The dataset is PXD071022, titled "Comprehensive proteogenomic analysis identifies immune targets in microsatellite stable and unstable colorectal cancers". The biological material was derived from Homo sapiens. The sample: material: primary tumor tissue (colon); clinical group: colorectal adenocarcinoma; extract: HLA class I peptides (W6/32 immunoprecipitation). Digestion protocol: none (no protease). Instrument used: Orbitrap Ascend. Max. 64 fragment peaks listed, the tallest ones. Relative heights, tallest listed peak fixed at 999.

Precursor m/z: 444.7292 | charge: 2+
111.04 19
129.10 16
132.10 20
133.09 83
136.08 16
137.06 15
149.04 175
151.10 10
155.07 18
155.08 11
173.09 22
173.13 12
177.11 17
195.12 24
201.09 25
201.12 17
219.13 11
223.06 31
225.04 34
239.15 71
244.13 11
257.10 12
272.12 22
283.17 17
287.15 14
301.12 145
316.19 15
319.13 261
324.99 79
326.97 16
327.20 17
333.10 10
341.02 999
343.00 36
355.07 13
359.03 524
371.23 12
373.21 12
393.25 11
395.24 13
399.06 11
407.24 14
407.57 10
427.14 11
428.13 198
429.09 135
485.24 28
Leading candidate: AEAMLGPSL
Confidence in the match: highly likely, 90%
Other candidates: none found
PTMs: none | Chemical formula: C38H65N9O13S | Mass error: +1.8 ppm | Share of listed intensity explained: 5% | Backbone bonds with an ion: 6 of 8 | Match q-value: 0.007 | From protein: Macrophage colony-stimulating factor 1 receptor (CSF1R, P07333) | Location: 679-687 | Organism: Homo sapiens | Measured neutral mass: 887.444 Da
Assignments: y1 at 132.10 | a2 at 173.09 | b2 at 201.09 | y2-18 at 201.12 | y2 at 219.13 | a3 at 244.13 | b3 at 272.12 | y3 at 316.19 | y4 at 373.21